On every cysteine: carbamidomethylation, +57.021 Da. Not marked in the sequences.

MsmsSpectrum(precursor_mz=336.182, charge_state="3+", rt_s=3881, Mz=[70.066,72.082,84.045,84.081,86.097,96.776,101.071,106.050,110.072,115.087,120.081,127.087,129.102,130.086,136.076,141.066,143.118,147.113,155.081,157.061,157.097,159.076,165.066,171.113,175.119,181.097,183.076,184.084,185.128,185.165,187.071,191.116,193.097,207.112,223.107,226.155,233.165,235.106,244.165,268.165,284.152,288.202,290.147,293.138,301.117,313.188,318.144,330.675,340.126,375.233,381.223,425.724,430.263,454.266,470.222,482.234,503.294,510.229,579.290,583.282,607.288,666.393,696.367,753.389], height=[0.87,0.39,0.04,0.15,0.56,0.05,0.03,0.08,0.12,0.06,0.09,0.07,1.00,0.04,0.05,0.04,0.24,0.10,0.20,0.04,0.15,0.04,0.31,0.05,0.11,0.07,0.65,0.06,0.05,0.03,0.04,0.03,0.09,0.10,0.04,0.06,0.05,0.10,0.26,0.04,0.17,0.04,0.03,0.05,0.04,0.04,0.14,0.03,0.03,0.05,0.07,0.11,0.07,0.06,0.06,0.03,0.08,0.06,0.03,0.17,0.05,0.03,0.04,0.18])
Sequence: GVPGLSDHPK (prob. 99%)
Mods: none; Chemical formula: C44H71N13O14; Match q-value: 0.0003; Precursor neutral mass: 1005.524 Da
Fragment ions: 129.102 [a2], 70.066 [immonium P], 86.097 [immonium L/I], 72.082 [immonium V], 244.165 [y2], 143.118 [int. GL-CO], 155.081 [int. PG], 753.389 [y7], 284.152 [y8 3+], 583.282 [y5], 84.081 [immonium K-NH3], 157.097 [b2], 110.072 [immonium H], 425.724 [y8 2+], 147.113 [y1], 127.087 [int. PG-CO], 381.223 [y3], 470.222 [int. PGLSD], 226.155 [a3], 171.113 [int. GL], 607.288 [int. PGLSDH], 696.367 [y6], 130.086 [y1-NH3], 268.165 [int. PGL], 340.126 [int. SDH], 191.116 [y3 2+]

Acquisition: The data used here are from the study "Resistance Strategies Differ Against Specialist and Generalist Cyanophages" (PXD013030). Recorded for this sample: organism: Synechococcus; treatment: cyanophage infection. The peptides come from proteins digested with trypsin. Data were collected with HCD fragmentation on Q Exactive.